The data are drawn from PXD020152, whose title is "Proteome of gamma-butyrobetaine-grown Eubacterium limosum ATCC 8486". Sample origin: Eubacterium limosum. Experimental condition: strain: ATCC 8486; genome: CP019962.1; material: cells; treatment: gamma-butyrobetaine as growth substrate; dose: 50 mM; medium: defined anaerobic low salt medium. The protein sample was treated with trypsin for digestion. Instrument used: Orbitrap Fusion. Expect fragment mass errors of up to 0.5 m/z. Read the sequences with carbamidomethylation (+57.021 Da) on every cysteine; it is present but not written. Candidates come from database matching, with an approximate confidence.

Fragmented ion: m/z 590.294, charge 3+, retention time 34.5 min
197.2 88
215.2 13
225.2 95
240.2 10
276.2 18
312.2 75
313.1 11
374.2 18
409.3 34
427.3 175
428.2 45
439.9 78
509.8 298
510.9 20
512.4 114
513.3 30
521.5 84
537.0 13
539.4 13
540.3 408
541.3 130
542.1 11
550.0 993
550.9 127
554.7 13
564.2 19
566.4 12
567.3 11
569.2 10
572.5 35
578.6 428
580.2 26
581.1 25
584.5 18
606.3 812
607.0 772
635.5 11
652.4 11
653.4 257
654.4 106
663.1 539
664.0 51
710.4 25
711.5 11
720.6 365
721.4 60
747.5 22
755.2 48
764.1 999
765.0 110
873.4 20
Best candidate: EISDILGYMLDKDEK
Confidence: 99%
Other possibilities: none found
Mods: none | Monoisotopic mass: 1767.8601 Da | Intensity explained: 71% | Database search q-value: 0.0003 | Observed mass: 1767.860 Da
Identified fragments: 764.1 = y13 2+, 550.0 = y9 2+, 606.3 = y10 2+, 663.1 = y11 2+, 540.3 = b5-H2O, 720.6 = y12 2+, 509.8 = y13 3+, 653.4 = b6-H2O, 427.3 = b4-H2O, 541.3 = b5-H2O 13C, 654.4 = b6-H2O 13C, 225.2 = b2-H2O, 521.5 = y8 2+, 439.9 = y7 2+, 312.2 = b3-H2O, 428.2 = b4-H2O 13C, 710.4 = b7-H2O, 711.5 = b7-H2O 13C